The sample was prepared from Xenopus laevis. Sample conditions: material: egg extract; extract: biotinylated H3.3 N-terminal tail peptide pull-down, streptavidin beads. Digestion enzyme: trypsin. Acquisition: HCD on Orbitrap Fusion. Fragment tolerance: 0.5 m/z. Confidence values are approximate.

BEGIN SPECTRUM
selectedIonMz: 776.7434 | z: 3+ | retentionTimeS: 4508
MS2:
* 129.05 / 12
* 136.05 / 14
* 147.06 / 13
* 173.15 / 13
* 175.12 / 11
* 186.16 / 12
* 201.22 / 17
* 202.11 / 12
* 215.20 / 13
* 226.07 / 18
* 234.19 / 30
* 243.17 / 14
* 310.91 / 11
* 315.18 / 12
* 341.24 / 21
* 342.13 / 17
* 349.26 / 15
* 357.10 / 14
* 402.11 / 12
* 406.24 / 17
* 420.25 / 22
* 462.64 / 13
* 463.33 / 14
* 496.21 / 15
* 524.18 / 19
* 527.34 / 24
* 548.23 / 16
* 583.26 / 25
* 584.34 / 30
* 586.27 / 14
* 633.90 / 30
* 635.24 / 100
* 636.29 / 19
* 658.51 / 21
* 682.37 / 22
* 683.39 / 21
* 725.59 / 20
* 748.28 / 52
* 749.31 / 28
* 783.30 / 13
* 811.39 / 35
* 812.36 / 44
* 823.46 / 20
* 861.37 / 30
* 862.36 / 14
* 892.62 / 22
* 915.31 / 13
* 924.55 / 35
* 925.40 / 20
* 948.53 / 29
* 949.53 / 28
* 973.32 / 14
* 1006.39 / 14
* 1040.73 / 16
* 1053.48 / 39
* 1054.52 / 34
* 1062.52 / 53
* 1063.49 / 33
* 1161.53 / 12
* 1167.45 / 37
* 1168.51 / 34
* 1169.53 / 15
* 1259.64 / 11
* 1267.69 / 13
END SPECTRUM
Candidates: {"ANRLQVELENVNSLLSQADSK": "firm, 99%"}
Modified residues: none
Precursor error: +0.1 ppm
Explained intensity: 61%
Protein's organism: Xenopus laevis
Order not fixed by the main ion series: A1-N2, R3-Q5
Peak identities: 147.06 is y1, 234.19 is y2, 349.26 is y3, 175.12 is y3^2, 420.25 is y4, 548.23 is y5, 635.24 is y6, 748.28 is y7, 861.37 is y8, 948.53 is y9, 1062.52 is y10, 1161.53 is y11, 186.16 is b2, 583.26 is b5, 682.37 is b6, 811.39 is b7, 406.24 is b7^2, 924.55 is b8, 462.64 is b8^2, 1053.48 is b9, 527.34 is b9^2, 1167.45 is b10, 584.34 is b10^2, 633.90 is b11^2, 129.05 is y1-18, 402.11 is y4-18, 636.29 is y6 M+1, 749.31 is y7 M+1, 862.36 is y8 M+1, 925.40 is b8 M+1, 1063.49 is y10 M+1, 1168.51 is b10 M+1